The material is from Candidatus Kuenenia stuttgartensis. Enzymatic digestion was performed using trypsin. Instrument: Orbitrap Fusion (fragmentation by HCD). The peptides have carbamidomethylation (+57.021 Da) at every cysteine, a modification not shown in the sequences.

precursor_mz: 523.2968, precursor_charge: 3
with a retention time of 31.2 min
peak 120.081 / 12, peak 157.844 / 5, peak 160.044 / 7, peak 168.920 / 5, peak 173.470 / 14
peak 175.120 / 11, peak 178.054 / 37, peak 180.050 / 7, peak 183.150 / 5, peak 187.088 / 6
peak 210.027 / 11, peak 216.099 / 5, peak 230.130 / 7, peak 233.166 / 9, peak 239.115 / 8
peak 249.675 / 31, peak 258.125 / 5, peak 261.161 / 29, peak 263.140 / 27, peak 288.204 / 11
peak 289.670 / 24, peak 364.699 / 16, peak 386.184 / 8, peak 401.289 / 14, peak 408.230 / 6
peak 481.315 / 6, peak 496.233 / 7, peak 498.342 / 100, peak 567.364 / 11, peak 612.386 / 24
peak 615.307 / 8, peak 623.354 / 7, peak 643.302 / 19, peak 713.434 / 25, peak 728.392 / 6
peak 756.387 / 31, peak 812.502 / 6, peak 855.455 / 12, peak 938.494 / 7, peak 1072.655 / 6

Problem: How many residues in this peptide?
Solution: A total of 13 residues.

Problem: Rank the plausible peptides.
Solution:
1. AWTHFLVTNPIIR, confident

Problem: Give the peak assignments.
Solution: y4 = 498.342; y4^2 = 249.675; b6 = 756.387; internal FL = 261.161; y6 = 713.434; y5 = 612.386; b5 = 643.302; y3 = 401.289; immonium F = 120.081; b7 = 855.455; y2 = 288.204; y1 = 175.120; internal FL-CO = 233.166; a5 = 615.307; internal THF = 386.184; internal TH = 239.115; b4 = 496.233; b8-H2O = 938.494; a2 = 230.130; a6 = 728.392; y4-NH3 = 481.315; y9 = 1072.655; y7 = 812.502; internal TN = 216.099; b2 = 258.125